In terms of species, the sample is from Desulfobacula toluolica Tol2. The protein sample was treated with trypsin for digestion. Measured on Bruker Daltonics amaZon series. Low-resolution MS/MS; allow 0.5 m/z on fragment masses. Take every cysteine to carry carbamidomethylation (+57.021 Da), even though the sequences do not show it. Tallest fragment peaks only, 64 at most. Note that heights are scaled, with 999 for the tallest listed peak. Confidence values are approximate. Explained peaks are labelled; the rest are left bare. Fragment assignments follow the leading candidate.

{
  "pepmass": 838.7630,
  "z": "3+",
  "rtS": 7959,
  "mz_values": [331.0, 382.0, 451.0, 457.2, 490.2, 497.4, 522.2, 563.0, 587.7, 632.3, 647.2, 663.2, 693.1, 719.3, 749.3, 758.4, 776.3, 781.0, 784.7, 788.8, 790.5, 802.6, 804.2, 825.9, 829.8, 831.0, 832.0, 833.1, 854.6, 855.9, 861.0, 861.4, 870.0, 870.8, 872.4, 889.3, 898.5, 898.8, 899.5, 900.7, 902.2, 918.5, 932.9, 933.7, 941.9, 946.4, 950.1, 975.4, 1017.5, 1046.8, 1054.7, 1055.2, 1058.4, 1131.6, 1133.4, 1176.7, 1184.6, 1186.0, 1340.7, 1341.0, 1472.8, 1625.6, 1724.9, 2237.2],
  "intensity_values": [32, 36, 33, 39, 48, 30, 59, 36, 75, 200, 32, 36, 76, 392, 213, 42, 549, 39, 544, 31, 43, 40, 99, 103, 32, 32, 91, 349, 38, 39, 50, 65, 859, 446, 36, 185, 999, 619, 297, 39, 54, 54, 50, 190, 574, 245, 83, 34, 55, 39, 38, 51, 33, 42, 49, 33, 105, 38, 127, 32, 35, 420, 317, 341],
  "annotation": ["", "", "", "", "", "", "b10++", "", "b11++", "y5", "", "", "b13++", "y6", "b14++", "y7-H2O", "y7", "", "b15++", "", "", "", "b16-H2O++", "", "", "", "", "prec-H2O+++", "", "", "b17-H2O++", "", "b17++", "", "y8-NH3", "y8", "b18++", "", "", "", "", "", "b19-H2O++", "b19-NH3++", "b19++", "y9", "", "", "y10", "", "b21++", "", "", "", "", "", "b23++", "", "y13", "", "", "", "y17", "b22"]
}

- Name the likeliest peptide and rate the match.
  1. HRDGNPIPGVMPILAGLGSPQEMK | very strong

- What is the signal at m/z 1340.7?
  That peak, m/z 1340.7, is y13: the last 13 residues (PILAGLGSPQEMK), charge 1+.

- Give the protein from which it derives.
  BamB1: aldehyde:ferredoxin oxidoreductase (bamB1, K0N372), residues 230 to 253.

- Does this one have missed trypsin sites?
  1 skipped, after R2.

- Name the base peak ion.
  m/z 898.5 is labelled b18++, which refers to the first 18 residues (HRDGNPIPGVMPILAGLG), charge 2+.